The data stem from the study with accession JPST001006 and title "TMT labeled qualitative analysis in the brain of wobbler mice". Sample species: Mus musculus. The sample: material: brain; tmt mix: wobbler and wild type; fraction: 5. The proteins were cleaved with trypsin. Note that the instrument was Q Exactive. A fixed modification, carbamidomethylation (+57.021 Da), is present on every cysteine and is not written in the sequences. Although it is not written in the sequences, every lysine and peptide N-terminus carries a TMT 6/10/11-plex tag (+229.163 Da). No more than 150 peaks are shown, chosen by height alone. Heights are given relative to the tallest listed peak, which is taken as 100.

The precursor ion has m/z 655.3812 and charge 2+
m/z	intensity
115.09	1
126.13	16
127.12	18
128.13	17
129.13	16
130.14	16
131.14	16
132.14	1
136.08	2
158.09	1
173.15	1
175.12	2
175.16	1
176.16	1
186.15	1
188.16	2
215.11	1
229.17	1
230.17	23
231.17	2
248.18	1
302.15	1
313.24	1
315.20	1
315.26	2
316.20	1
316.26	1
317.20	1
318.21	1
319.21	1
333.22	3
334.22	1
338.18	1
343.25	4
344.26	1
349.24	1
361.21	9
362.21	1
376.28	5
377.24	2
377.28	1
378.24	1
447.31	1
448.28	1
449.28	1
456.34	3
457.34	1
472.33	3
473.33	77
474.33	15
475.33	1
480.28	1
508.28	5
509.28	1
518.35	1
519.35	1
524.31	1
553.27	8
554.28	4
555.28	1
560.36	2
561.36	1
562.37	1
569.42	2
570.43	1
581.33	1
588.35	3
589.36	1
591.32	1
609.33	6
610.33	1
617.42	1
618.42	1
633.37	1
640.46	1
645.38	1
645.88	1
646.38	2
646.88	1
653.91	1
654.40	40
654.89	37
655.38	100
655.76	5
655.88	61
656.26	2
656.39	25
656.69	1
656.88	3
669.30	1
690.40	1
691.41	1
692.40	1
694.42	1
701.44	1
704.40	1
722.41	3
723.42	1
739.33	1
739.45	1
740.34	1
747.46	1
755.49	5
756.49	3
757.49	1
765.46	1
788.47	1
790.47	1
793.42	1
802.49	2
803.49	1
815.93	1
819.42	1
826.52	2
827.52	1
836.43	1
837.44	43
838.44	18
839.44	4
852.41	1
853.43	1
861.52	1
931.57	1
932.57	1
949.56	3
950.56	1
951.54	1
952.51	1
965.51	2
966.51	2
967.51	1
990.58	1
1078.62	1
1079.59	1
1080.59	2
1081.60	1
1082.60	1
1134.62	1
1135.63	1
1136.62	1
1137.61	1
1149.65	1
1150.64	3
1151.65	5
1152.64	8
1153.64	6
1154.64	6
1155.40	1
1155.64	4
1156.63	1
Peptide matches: {"MFTIDPK": "99%"}
PTMs: only the fixed ones; Elemental formula: C55[13C]8H102N10[15N]2O15S; Mass error: -3.0 ppm; Matched intensity: 70%; Protein: Microtubule-associated protein 2 (Map2, P20357); Location: 660-666; Measured neutral mass: 1308.748 Da
Identified fragments: 655.38 = prec(2+), 473.33 = y2, 655.88 = prec(2+) iso1, 837.44 = b5, 656.39 = prec(2+) iso2, 230.17 = tag ion, 838.44 = b5 iso1, 127.12 = reporter ion, 128.13 = reporter ion, 131.14 = reporter ion, 129.13 = reporter ion, 130.14 = reporter ion, 126.13 = reporter ion, 474.33 = y2 iso1, 361.21 = b1, 609.33 = b3, 508.28 = b2, 376.28 = y1, 839.44 = b5 iso2, 333.22 = a1, 722.41 = b4, 588.35 = y3, 949.56 = y6, 656.88 = prec(2+) iso3, 231.17 = tag ion iso1, 802.49 = y5, 646.38 = prec-H2O(2+), 610.33 = b3 iso1, 480.28 = a2, 362.21 = b1 iso1, 509.28 = b2 iso1, 475.33 = y2 iso2, 950.56 = y6 iso1, 646.88 = prec-H2O(2+) iso1, 701.44 = y4, 723.42 = b4 iso1, 377.28 = y1 iso1, 589.36 = y3 iso1, 694.42 = a4, 704.40 = b4-H2O, 591.32 = b3-H2O, 803.49 = y5 iso1, 334.22 = a1 iso1, 581.33 = a3, 132.14 = reporter ion iso1